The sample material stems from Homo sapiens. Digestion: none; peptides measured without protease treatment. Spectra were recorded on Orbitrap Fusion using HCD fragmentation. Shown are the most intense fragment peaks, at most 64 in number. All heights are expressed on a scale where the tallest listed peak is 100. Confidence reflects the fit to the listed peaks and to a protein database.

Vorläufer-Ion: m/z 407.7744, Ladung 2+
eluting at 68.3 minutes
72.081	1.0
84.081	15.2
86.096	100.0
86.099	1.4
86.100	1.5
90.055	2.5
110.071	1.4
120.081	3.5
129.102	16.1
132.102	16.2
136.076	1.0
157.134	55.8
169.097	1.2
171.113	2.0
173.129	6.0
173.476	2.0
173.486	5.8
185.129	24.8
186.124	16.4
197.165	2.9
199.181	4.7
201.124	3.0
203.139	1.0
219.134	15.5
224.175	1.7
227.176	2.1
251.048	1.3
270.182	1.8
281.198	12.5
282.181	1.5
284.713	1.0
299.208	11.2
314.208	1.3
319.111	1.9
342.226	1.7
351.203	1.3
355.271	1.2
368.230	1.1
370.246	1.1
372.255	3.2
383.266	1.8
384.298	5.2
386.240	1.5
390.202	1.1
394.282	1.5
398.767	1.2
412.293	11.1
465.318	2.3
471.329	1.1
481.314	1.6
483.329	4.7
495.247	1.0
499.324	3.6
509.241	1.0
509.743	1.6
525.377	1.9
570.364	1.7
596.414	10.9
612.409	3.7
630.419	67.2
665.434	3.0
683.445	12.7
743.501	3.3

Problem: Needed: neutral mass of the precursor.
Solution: Subtract 1.00728 from the m/z and multiply the result by 2: 813.534 Da.

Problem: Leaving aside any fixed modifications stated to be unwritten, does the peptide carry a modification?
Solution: The answer is no.

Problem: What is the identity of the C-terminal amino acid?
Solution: L/I = leucine or isoleucine.

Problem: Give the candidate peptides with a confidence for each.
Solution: ALGKLISI, 95%

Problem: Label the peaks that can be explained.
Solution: 132.102 (y1); 219.134 (y2); 630.419 (y6); 743.501 (y7); 372.255 (y7++); 185.129 (b2); 370.246 (b4); 483.329 (b5); 596.414 (b6); 683.445 (b7); 342.226 (b7++); 201.124 (y2-H2O); 314.208 (y3-H2O); 612.409 (y6-H2O); 465.318 (b5-H2O); 665.434 (b7-H2O); 157.134 (a2); 398.767 (precursor-H2O++); 171.113 (internal-LG); 186.124 (internal-GK); 199.181 (internal-LI-CO); 227.176 (internal-LI); 299.208 (internal-LGK); 355.271 (internal-KLI); 412.293 (internal-LGKL); 84.081 (imm K-NH3); 86.096 (imm L/I)

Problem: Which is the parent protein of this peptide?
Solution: Stalled ribosome sensor GCN1 (GCN1, Q92616), residues 2370 to 2377.